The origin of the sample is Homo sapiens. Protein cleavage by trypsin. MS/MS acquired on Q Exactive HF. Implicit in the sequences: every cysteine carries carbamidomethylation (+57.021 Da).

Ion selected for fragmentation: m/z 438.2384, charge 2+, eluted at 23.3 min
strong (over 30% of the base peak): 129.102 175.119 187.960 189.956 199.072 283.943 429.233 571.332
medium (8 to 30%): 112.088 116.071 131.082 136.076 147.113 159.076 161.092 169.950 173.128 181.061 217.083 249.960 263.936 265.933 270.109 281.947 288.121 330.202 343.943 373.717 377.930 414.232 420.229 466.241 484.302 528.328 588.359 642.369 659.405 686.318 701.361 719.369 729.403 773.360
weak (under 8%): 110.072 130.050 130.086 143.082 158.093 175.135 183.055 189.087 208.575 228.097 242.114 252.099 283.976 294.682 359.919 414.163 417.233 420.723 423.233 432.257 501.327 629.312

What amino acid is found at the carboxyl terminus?
Arginine, written R.

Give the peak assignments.
175.119 = y1 +R; 501.327 = y4 +GLR; 588.359 = y5 +S; 294.682 = y5²⁺; 659.405 = y6 +A; 330.202 = y6²⁺; 373.717 = y7²⁺ +S; 130.050 = b1 +(+42.01)-S; 217.083 = b2 +S; 288.121 = b3 +A; 701.361 = b7; 158.093 = y1-NH3; 484.302 = y4-NH3; 571.332 = y5-NH3; 642.369 = y6-NH3; 729.403 = y7-NH3; 199.072 = b2-H2O; 270.109 = b3-H2O; 414.163 = b5-H2O; 189.087 = a2; 429.233 = precursor-H2O²⁺; 131.082 = internal SA-CO; 159.076 = internal SA; 112.088 = Imm-R-NH3

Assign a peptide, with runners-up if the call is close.
(+42.01)-SSASGLRR - secure, 98%

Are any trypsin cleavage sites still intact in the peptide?
Missed cleavage count: 1; located after R7.